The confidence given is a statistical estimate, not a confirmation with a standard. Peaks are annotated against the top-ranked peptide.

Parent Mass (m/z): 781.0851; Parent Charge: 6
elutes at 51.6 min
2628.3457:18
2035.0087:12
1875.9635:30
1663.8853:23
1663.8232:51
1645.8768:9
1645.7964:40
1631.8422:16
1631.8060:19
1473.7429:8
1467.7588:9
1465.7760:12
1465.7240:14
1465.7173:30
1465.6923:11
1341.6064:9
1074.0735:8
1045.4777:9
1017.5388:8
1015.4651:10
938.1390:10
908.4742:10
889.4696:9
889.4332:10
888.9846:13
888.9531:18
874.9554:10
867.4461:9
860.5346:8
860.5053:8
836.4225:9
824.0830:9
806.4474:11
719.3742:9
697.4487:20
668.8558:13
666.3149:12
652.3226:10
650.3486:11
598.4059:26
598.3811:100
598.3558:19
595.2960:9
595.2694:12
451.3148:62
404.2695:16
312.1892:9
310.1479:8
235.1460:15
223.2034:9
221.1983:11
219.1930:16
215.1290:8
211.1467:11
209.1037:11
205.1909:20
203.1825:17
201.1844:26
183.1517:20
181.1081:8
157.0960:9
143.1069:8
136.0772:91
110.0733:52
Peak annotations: 451.3148 is y1 +K[iTRAQ8plex], 598.3811 is y2 +F, 697.4487 is y3 +V, 860.5053 is y4 +Y, 404.2695 is b1 +[iTRAQ8plex]-V, 650.3486 is b3 +MD, 806.4474 is b4 +R, 668.8558 is b9^2+, 1465.7240 is b10 +E, 1663.8232 is b12 +PT, 888.9531 is b13^2+ +I, 1875.9635 is b14 +V, 1017.5388 is b16^2+ +TG, 1074.0735 is b17^2+ +L, 824.0830 is b20^3+ +AHD, 2628.3457 is b22 +AS, 938.1390 is b24^3+ +IA, 1645.7964 is b12-H2O, 1631.8422 is b28-H2O^2+, 310.1479 is internal AHT, 312.1892 is internal PTI, 110.0733 is imm H, 136.0772 is imm Y
Possible sequences: {"[iTRAQ8plex]-VMDRPGNYVEPTIVTGLAHDASIAHTETFAPILYVFK[iTRAQ8plex]": "90%"}
Modified residues: an iTRAQ 8-plex tag on the N-terminus and an iTRAQ 8-plex tag on K37; Formula: C201[13C]14H334N52[15N]2O60S; Monoisotopic mass: 4680.4875 Da; Precursor mass error: -4.4 ppm; Explained intensity: 54%; Cleavages seen: 17 of 36; Taxon: Felis catus; Observed mass: 4680.467 Da; Order not fixed by the main ion series: M2-D3, P5-V9, P11-T12, T15-G16, A18-D20, A21-S22, I23-A24, H25-L33

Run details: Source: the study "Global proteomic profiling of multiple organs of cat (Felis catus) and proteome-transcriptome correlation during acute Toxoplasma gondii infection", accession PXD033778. The sample derives from Felis catus. enzyme=trypsin. What were the spectra measured on? TripleTOF 5600.